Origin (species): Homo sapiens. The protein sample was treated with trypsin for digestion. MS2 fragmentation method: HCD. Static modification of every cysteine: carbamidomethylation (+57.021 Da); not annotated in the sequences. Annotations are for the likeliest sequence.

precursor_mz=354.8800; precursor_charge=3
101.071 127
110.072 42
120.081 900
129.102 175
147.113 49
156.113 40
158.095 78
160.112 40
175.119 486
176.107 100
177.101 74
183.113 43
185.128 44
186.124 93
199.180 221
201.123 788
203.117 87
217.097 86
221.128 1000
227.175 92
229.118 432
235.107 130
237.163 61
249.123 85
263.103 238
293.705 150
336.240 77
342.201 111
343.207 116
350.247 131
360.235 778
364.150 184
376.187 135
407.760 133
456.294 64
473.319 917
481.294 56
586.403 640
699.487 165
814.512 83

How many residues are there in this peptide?
9 residues in total.

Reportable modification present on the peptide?
The answer is no.

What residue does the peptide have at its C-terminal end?
Residue: arginine (R).

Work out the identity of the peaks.
- y1, 175.119
- y3, 360.235
- y4, 473.319
- y4²⁺, 237.163
- y5, 586.403
- y5²⁺, 293.705
- y6, 699.487
- y6²⁺, 350.247
- y7, 814.512
- y7²⁺, 407.760
- y8²⁺, 481.294
- b2, 249.123
- b3, 364.150
- y3-NH3, 343.207
- y4-NH3, 456.294
- a2, 221.128
- internal-GK, 186.124
- internal-LL-CO, 199.180
- internal-DL-CO, 201.123
- internal-LL, 227.175
- internal-DL, 229.118
- internal-FD-CO, 235.107
- internal-FD, 263.103
- internal-DLL, 342.201
- internal-FDL, 376.187
- imm(F), 120.081

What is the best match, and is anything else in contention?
{"TFDLLIGKR": "99%"}